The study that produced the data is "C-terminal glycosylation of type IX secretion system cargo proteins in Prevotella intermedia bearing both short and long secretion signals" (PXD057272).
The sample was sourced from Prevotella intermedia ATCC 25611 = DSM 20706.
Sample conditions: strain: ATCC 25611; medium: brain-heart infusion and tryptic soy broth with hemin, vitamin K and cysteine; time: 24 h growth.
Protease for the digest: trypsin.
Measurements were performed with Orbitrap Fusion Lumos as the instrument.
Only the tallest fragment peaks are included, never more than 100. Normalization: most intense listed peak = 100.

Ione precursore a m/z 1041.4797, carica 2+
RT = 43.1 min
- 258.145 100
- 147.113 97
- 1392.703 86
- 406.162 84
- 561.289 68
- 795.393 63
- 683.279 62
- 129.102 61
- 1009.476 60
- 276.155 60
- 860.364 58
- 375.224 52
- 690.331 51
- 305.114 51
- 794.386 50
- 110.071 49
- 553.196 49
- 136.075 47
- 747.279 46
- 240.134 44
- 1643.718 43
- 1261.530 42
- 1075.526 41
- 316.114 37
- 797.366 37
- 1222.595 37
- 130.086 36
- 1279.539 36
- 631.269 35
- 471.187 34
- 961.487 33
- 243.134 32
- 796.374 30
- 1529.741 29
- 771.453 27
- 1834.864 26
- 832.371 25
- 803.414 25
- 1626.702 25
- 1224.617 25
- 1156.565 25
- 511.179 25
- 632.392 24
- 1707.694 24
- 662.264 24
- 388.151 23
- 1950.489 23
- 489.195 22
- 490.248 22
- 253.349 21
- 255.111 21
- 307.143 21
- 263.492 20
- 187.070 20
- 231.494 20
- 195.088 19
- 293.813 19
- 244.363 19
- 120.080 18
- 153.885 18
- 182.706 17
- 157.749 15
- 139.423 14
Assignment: [Delta:H(2)C(2)]-YDTM[Oxidation]HGIFNGTIEADVEK
Conf.: high
Mods: an acetaldehyde adduct on the N-terminus and oxidation on M4
Calculated mass: 2080.9412 Da
Precursor error: +1.8 ppm
Share of listed intensity explained: 67%
Bonds covered: 15 of 17
Neutral mass: 2080.945 Da
Order not shown by the fragments: Y1-D2, G10-T11
Ion assignments:
| m/z | ion |
|---|---|
| 110.071 | imm H |
| 120.080 | imm F |
| 129.102 | y1-H2O |
| 130.086 | y1-NH3 |
| 136.075 | imm Y |
| 147.113 | y1 |
| 187.070 | internal AD |
| 195.088 | internal HG |
| 243.134 | internal IE |
| 258.145 | y2-H2O |
| 276.155 | y2 |
| 305.114 | b2 |
| 316.114 | internal EAD |
| 375.224 | y3 |
| 388.151 | b3-H2O |
| 406.162 | b3 |
| 489.195 | b4-CH4SO |
| 490.248 | y4 |
| 553.196 | b4 |
| 561.289 | y5 |
| 631.269 | b11-H2O++ |
| 683.279 | b6-CH4SO |
| 690.331 | y6 |
| 747.279 | b6 |
| 803.414 | y7 |
| 832.371 | a7 |
| 860.364 | b7 |
| 961.487 | y9 |
| 1009.476 | prec-CH4SO++ |
| 1075.526 | y10 |
| 1222.595 | y11 |
| 1261.530 | b11-H2O |
| 1279.539 | b11 |
| 1392.703 | y13 |